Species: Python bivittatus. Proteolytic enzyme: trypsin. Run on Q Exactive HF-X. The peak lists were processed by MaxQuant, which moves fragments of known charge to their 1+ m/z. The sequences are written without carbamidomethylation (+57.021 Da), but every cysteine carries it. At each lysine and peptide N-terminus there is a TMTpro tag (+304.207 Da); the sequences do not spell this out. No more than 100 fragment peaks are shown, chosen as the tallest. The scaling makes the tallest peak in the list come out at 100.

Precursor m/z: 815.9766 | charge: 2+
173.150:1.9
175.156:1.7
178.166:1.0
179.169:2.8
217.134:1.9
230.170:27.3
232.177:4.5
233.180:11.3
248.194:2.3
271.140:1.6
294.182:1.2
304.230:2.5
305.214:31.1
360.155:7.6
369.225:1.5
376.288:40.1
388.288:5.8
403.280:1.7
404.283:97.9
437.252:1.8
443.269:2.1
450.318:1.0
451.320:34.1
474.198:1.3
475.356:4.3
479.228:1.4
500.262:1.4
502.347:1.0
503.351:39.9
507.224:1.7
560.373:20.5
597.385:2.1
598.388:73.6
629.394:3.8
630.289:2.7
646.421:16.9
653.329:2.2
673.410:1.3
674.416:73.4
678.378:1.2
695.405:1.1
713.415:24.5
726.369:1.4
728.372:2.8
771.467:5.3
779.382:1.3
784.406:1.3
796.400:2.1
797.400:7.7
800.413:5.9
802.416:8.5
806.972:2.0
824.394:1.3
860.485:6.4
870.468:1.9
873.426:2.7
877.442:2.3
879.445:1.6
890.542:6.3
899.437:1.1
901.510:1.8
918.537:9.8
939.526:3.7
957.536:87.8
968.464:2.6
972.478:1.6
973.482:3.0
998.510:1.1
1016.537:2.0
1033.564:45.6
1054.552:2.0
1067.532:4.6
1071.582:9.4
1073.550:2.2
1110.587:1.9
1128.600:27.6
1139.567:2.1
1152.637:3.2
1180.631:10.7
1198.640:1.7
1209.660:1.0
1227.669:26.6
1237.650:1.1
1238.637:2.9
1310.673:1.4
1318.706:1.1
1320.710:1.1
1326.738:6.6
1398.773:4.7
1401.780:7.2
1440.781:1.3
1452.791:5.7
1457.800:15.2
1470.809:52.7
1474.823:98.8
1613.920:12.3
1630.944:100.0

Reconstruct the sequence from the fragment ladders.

For precursor m/z 815.9766 and charge 2+: neutral mass 1629.939 Da.

y series read C-terminus first; origin at water plus a proton (19.018):
y1 451.320: +432.302 = K(+304.21)
y2 598.388: +147.068 = F
y3 713.415: +115.027 = D
y4 860.485: +147.070 = F
y5 957.536: +97.051 = P
y6 1071.582: +114.046 = N
y7 1128.600: +57.018 = G
y8 1227.669: +99.069 = V
What remains between the final y ion and the whole peptide (MH+)? 403.28 = V with the terminal +304.21

Starting from a proton (1.007), the b series reads from the N-terminus:
b1 404.283: +403.276 = V with the terminal +304.21
b2 503.351: +99.068 = V
b3 560.373: +57.022 = G
b4 674.416: +114.043 = N
b5 771.467: +97.051 = P
b6 918.537: +147.070 = F
b7 1033.564: +115.027 = D
b8 1180.631: +147.067 = F
From the last b ion up to MH+ less water: 432.30 = K(+304.21)

The peptide that matches is VVGNPFDFK, with a calculated mass of 1629.938 Da.

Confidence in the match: 99%
Ion assignments:
m/z 271.14: VGN internal
m/z 305.21: whole tag
m/z 360.16: PFD internal
m/z 376.29: a1
m/z 404.28: b1
m/z 451.32: y1
m/z 474.20: NPFD internal
m/z 475.36: a2
m/z 503.35: b2
m/z 507.22: PFDF internal
m/z 560.37: b3
m/z 598.39: y2
m/z 646.42: a4
m/z 674.42: b4
m/z 695.41: y3-H2O
m/z 713.42: y3
m/z 771.47: b5
m/z 806.97: precursor-H2O²⁺
m/z 860.49: y4
m/z 890.54: a6
m/z 901.51: b6-NH3
m/z 918.54: b6
m/z 939.53: y5-H2O
m/z 957.54: y5
m/z 1016.54: b7-NH3
m/z 1033.56: b7
m/z 1054.55: y6-NH3
m/z 1071.58: y6
m/z 1110.59: y7-H2O
m/z 1128.60: y7
m/z 1152.64: a8
m/z 1180.63: b8
m/z 1209.66: y8-H2O
m/z 1227.67: y8
m/z 1630.94: precursor